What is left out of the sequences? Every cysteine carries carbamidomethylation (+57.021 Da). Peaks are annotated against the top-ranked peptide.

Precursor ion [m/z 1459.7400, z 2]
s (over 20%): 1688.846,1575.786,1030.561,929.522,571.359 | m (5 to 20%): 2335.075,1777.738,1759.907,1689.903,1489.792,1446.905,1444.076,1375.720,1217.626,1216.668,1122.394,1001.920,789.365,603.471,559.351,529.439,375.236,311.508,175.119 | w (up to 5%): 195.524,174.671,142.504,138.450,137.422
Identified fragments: y1 +R 175.119; y3 +TV 375.236; y5 +PV 571.359; y8 +PFN 929.522; y9 +T 1030.561; y10 +W 1216.668; y14 1575.786; y15 +L 1688.846; y16 +A 1759.907; b8 789.365
Peptide: SGVISDTELQQALSNGTWTPFNPVTVR at M+1
ID confidence: 70%
Other contenders: SGVISDTELQQ[Deamidated]ALSNGTWTPFNPVTVR (10%); SGVISDTELQ[Deamidated]QALSNGTWTPFNPVTVR (10%)
From protein: Programmed cell death protein 6 (PDCD6, O75340); Taxon: Homo sapiens

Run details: Organism(s): Homo sapiens. Proteolysis: trypsin. Fragmentation method: HCD.